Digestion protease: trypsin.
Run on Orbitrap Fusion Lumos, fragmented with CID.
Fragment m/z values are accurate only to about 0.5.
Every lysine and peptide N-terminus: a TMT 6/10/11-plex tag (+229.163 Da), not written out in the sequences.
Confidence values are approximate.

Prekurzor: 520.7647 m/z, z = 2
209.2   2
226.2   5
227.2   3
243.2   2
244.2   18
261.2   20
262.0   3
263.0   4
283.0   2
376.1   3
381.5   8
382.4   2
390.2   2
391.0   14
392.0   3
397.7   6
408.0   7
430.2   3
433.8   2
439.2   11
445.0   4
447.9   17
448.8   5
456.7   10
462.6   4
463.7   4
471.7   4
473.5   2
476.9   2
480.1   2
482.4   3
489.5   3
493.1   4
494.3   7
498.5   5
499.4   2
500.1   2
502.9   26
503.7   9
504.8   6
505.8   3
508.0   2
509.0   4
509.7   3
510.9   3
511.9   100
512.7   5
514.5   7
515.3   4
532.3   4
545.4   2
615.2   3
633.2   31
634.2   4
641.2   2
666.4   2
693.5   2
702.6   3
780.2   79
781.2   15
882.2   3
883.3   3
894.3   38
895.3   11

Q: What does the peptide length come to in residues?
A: Peptide length = 7 residues.

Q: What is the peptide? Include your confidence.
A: TNSTFNQ
Match probability: 95%
Not ruled out: none in contention

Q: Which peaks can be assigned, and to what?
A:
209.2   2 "?"
226.2   5 "?"
227.2   3 "?"
243.2   2 "?"
244.2   18 "?"
261.2   20 "y2"
262.0   3 "?"
263.0   4 "?"
283.0   2 "?"
376.1   3 "?"
381.5   8 "?"
382.4   2 "?"
390.2   2 "?"
391.0   14 "y3-NH3"
392.0   3 "y3-NH3 M+1"
397.7   6 "?"
408.0   7 "y3"
430.2   3 "?"
433.8   2 "?"
439.2   11 "?"
445.0   4 "b2"
447.9   17 "?"
448.8   5 "?"
456.7   10 "?"
462.6   4 "?"
463.7   4 "?"
471.7   4 "?"
473.5   2 "?"
476.9   2 "?"
480.1   2 "?"
482.4   3 "?"
489.5   3 "?"
493.1   4 "?"
494.3   7 "?"
498.5   5 "?"
499.4   2 "?"
500.1   2 "?"
502.9   26 "?"
503.7   9 "?"
504.8   6 "?"
505.8   3 "?"
508.0   2 "?"
509.0   4 "y4"
509.7   3 "?"
510.9   3 "?"
511.9   100 "prec-H2O++"
512.7   5 "?"
514.5   7 "?"
515.3   4 "?"
532.3   4 "b3"
545.4   2 "?"
615.2   3 "b4-H2O"
633.2   31 "b4"
634.2   4 "b4 M+1"
641.2   2 "?"
666.4   2 "?"
693.5   2 "?"
702.6   3 "?"
780.2   79 "b5"
781.2   15 "b5 M+1"
882.2   3 "?"
883.3   3 "?"
894.3   38 "b6"
895.3   11 "b6 M+1"

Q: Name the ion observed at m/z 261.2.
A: That peak, m/z 261.2, is y2: the last 2 residues (NQ), charge 1+.